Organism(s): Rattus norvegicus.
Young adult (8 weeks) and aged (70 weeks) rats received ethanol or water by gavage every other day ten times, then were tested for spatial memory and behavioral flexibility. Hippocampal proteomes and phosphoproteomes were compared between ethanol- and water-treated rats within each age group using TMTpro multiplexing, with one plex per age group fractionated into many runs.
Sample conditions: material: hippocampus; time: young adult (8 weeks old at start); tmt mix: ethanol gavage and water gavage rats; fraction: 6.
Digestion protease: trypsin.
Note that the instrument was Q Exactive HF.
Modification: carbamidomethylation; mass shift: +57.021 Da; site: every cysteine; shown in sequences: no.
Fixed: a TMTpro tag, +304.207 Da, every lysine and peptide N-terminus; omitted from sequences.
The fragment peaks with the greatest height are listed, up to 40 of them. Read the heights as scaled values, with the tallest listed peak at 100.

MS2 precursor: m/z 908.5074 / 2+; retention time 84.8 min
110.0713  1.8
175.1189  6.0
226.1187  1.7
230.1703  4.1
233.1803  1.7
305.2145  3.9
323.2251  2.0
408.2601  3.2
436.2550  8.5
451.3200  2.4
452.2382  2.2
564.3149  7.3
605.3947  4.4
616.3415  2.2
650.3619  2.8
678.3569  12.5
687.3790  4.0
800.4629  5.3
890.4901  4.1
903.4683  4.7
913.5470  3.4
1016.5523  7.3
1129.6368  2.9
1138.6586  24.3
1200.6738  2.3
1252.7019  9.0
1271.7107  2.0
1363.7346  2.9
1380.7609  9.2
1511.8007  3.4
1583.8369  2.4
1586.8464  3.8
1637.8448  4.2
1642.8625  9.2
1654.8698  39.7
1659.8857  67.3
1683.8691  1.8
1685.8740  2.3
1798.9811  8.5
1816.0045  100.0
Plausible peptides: {"MQNPQILAALQER": 0.99}
Modified residues: only the fixed ones
Precursor mass error: +0.3 ppm
Matched intensity: 57%
Backbone bonds with an ion: 9 of 12
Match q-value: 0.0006
Precursor neutral mass: 1815.000 Da
Termini: one end was not made by the enzyme
Stretches of unproven order: P4-Q5, L10-E12
Fragment matches: y1 = 175.1189 | cleaved tag = 305.2145 | a1 = 408.2601 | b1 = 436.2550 | b2 = 564.3149 | y5 = 616.3415 | a3 = 650.3619 | b3 = 678.3569 | y6 = 687.3790 | y7 = 800.4629 | b5 = 903.4683 | y8 = 913.5470 | b6 = 1016.5523 | b7 = 1129.6368 | y10 = 1138.6586 | b8 = 1200.6738 | y11 = 1252.7019 | b9 = 1271.7107 | y12-NH3 = 1363.7346 | y12 = 1380.7609 | p = 1816.0045